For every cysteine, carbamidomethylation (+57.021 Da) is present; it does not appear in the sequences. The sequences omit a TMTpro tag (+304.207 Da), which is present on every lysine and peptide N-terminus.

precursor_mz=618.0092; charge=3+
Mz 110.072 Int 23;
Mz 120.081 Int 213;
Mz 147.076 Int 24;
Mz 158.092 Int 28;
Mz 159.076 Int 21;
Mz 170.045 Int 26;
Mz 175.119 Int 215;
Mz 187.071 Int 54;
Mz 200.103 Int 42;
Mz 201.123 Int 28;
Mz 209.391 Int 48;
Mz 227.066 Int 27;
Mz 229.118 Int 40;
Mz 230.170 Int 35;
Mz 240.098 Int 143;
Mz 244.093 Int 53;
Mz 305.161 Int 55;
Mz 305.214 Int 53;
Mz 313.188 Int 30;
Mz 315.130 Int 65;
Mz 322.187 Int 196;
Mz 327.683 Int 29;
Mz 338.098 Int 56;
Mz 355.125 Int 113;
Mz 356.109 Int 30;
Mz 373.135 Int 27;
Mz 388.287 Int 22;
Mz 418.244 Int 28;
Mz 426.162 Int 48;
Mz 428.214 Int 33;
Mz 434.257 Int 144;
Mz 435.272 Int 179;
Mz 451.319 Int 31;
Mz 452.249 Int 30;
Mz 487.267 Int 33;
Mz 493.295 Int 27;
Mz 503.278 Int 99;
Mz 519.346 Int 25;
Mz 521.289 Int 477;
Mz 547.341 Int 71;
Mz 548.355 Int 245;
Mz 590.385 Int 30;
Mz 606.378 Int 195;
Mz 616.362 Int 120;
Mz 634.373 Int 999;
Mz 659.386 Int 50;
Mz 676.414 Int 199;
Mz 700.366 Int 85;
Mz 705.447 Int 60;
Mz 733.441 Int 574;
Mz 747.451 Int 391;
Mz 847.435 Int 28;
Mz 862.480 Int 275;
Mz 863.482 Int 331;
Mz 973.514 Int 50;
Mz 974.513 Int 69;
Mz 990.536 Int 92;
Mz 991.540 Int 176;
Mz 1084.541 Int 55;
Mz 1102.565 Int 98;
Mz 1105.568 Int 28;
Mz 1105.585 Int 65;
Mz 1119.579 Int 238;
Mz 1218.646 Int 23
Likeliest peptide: ESLVEQDAQLLFR
Match confidence: confident
Chemical formula: C76[13C]7H135N19[15N]2O26; Mass error: -0.3 ppm; Backbone bonds with an ion: 12 of 12; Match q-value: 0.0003; Observed mass: 1851.006 Da; Order not fixed by the main ion series: none
Matched peaks:
y1+	175.12
y2+	322.19
y3+	435.27
y4+	548.36
y5+	676.41
y6+	747.45
y9+	1119.58
y10+	1218.65
b1+	434.26
b2+	521.29
b3+	634.37
b4+	733.44
b5+	862.48
b6+	990.54
b7+	1105.57
y1-NH3+	158.09
y2-NH3+	305.16
y3-NH3+	418.24
y5-NH3+	659.39
b2-H2O+	503.28
b3-H2O+	616.36
b6-NH3+	973.51
a2+	493.30
a3+	606.38
a4+	705.45
DA-CO internal	159.08
DA internal	187.07
AQ internal	200.10
SL internal	201.12
VE internal	229.12
QD internal	244.09
AQL internal	313.19
QDA internal	315.13
EQD-H2O internal	355.13
EQD internal	373.14
DAQL internal	428.21
immonium F	120.08
whole tag	305.21

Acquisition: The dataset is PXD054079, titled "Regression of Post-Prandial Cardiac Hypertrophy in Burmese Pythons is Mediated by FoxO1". This one is from Python bivittatus. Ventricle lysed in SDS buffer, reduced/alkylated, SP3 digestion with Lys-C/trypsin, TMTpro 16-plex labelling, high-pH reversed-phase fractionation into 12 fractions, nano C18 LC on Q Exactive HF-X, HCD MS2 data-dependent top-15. Conditions of this sample: material: heart ventricle tissue; mixed: pooled feeding timepoints (TMT multiplex). The peptides result from digestion with trypsin. Measurements were performed with Q Exactive HF-X as the instrument. Fragment peaks have been charge-reduced to 1+ wherever their charge could be determined.